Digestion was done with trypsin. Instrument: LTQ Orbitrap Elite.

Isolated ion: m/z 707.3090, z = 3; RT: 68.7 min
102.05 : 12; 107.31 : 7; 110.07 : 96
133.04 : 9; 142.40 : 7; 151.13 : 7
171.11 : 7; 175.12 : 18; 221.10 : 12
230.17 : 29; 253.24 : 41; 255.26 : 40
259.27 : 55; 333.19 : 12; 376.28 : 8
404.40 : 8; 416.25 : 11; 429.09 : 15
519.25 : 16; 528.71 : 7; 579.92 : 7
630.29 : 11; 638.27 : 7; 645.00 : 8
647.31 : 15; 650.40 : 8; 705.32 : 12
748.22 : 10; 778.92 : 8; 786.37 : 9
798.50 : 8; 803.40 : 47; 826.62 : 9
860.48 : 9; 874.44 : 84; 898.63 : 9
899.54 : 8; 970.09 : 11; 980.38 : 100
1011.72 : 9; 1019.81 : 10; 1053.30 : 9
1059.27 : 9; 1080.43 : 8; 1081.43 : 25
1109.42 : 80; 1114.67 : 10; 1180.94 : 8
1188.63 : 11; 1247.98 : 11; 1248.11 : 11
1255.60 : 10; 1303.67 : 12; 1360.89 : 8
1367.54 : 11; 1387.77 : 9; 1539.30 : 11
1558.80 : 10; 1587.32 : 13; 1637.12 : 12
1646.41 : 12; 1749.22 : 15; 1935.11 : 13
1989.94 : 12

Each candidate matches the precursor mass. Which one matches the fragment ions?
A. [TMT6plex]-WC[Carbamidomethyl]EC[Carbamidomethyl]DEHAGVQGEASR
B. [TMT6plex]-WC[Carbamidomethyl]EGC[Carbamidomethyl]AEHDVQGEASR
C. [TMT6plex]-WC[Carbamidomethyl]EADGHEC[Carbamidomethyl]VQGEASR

Chosen: A ([TMT6plex]-WC[Carbamidomethyl]EC[Carbamidomethyl]DEHAGVQGEASR).

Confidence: secure
What each peak is: immonium E (102.05); immonium H (110.07); immonium C(cam) (133.04); y1 (175.12); intact tag (230.17); y3 (333.19); b1 (416.25); y5 (519.25); y6-NH3 (630.29); y6 (647.31); b3 (705.32); y8-NH3 (786.37); y8 (803.40); y9 (874.44); b5 (980.38); a6 (1081.43); b6 (1109.42)